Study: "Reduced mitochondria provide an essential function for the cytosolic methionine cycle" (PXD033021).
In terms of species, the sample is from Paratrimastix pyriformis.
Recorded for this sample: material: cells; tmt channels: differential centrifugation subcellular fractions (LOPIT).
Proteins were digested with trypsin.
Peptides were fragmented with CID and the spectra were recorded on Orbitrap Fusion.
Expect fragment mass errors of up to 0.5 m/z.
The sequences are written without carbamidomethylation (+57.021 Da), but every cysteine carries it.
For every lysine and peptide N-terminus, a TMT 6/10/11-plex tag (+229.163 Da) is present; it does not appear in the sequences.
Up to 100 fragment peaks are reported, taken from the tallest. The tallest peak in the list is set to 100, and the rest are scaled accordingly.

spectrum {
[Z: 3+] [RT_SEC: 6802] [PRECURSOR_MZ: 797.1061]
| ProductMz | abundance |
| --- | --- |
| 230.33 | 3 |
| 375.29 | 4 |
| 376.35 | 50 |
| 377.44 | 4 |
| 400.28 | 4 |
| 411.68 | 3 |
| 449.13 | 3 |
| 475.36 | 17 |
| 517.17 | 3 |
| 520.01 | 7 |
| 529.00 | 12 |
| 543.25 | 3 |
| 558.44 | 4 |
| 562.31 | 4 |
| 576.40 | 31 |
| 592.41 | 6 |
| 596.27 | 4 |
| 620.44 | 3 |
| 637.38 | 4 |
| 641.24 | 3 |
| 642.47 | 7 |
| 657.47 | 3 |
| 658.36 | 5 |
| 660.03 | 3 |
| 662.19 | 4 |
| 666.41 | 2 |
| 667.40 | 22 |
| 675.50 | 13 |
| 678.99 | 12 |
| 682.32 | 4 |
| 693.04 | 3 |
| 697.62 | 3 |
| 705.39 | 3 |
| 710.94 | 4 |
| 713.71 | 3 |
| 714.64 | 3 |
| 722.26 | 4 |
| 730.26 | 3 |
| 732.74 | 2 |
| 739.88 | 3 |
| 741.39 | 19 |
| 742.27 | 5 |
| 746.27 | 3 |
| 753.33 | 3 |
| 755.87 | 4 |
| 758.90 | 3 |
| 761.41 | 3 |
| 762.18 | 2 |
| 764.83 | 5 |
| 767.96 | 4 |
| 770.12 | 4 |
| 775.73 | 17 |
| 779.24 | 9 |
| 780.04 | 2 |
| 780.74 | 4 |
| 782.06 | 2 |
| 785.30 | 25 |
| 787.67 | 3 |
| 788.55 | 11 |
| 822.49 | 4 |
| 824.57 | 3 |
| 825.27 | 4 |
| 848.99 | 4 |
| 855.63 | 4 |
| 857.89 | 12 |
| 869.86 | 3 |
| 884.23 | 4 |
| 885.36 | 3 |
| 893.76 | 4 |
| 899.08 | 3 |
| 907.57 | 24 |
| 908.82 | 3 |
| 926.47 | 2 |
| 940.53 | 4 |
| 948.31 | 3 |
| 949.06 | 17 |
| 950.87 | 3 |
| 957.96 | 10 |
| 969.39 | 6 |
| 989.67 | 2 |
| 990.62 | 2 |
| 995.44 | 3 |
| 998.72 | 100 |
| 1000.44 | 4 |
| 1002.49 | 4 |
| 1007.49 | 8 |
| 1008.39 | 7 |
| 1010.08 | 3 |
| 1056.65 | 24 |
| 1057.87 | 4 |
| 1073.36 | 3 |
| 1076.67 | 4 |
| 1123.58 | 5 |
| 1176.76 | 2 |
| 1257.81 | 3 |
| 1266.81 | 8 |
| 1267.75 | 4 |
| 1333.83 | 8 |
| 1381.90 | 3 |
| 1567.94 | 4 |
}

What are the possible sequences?
AVELVNNSPIDGEM[Oxidation]VTVK
Confidence: 0.99

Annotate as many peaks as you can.
376.35 (y1+), 475.36 (y2+), 576.40 (y3+), 675.50 (y4+), 822.49 (y5+), 1123.58 (y8+), 1333.83 (y10+), 667.40 (y10++), 767.96 (y12++), 400.28 (b2+), 642.47 (b4+), 741.39 (b5+), 855.63 (b6+), 1056.65 (b8+), 1266.81 (b10+), 1381.90 (b11+), 1567.94 (b13+), 857.89 (b14++), 907.57 (b15++), 957.96 (b16++), 1007.49 (b17++), 558.44 (y3-H2O+), 657.47 (y4-H2O+), 775.73 (b13-H2O++), 949.06 (b16-H2O++), 998.72 (b17-H2O++), 377.44 (y1+ 13C), 742.27 (b5+ 13C), 1267.75 (b10+ 13C)

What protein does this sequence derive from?
Epsin (PAPYR_635, A0ABQ8UU48), residues 665 to 682.

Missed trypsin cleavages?
There are none.